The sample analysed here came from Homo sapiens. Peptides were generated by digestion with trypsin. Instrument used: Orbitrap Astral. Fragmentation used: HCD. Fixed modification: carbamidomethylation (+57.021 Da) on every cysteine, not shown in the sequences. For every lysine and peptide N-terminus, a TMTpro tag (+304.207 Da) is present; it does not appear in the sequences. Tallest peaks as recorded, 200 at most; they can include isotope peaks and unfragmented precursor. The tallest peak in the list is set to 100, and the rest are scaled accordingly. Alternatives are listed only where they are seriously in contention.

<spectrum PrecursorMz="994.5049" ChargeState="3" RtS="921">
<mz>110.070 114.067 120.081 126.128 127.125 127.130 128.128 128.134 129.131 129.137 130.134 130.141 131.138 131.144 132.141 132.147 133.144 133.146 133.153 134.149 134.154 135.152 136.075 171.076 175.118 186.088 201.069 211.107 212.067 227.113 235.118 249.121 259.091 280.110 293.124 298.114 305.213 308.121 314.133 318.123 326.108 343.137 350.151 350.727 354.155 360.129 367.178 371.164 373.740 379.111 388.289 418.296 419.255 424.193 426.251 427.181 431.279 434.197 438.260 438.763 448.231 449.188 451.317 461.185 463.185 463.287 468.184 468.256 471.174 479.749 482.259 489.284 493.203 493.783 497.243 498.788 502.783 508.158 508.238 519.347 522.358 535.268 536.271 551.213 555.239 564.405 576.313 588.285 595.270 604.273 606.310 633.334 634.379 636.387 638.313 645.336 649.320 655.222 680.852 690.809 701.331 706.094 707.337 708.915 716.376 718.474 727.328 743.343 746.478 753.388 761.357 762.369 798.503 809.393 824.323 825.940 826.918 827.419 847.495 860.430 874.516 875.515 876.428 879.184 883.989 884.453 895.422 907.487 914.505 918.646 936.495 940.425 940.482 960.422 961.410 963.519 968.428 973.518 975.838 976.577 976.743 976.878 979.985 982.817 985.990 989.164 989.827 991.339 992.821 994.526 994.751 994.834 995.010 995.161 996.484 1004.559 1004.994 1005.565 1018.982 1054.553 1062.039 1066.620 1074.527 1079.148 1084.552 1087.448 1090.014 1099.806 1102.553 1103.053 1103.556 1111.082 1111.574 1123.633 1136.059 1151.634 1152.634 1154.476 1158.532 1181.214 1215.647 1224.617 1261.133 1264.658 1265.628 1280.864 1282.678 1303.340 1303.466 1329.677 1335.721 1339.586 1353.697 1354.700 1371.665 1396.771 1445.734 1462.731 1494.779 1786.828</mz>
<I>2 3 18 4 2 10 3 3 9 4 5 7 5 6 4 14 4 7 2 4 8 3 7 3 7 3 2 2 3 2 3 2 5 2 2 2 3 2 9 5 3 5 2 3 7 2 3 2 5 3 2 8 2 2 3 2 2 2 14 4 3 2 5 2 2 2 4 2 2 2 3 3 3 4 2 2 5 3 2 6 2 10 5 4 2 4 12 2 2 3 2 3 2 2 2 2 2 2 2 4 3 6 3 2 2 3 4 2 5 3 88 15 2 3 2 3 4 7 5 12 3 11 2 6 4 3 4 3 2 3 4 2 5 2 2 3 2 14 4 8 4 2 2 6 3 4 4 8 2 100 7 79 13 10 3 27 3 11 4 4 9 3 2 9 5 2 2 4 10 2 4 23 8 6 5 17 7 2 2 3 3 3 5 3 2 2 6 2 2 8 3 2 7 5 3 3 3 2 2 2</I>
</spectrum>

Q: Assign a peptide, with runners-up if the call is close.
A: LTNLEEFMAANNNLELVPESLCR, probability 0.99

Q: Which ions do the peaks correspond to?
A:
m/z 120.08: immonium F
m/z 126.13: reporter ion
m/z 127.13: reporter ion
m/z 127.13: reporter ion
m/z 128.13: reporter ion
m/z 128.13: reporter ion
m/z 129.13: reporter ion
m/z 129.14: reporter ion
m/z 130.13: reporter ion
m/z 130.14: reporter ion
m/z 131.14: reporter ion
m/z 131.14: reporter ion
m/z 132.14: reporter ion
m/z 132.15: reporter ion
m/z 133.14: reporter ion
m/z 133.15: reporter ion
m/z 133.15: reporter ion
m/z 134.15: reporter ion
m/z 134.15: reporter ion
m/z 135.15: reporter ion
m/z 175.12: y1
m/z 186.09: int. AN
m/z 259.09: int. EE
m/z 305.21: tag ion
m/z 314.13: int. PES
m/z 318.12: y2-NH3
m/z 343.14: int. NNN
m/z 350.15: int. FMA
m/z 371.16: int. AANN
m/z 418.30: b1
m/z 448.23: y3
m/z 519.35: b2
m/z 535.27: y4
m/z 536.27: y4 M+1
m/z 718.47: a4
m/z 743.34: y6-H2O
m/z 746.48: b4
m/z 761.36: y6
m/z 860.43: y7
m/z 875.52: b5
m/z 973.52: y8
m/z 1004.56: b6
m/z 1005.57: b6 M+1
m/z 1084.55: y9-H2O
m/z 1102.55: y9
m/z 1103.56: y9 M+1
m/z 1123.63: a7
m/z 1151.63: b7
m/z 1152.63: b7 M+1
m/z 1215.65: y10
m/z 1264.66: b8-H2O
m/z 1265.63: b8-NH3
m/z 1282.68: b8
m/z 1329.68: y11
m/z 1353.70: b9
m/z 1354.70: b9 M+1

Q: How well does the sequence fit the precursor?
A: The mass error is -1.0 ppm, as the calculated m/z is 994.5059.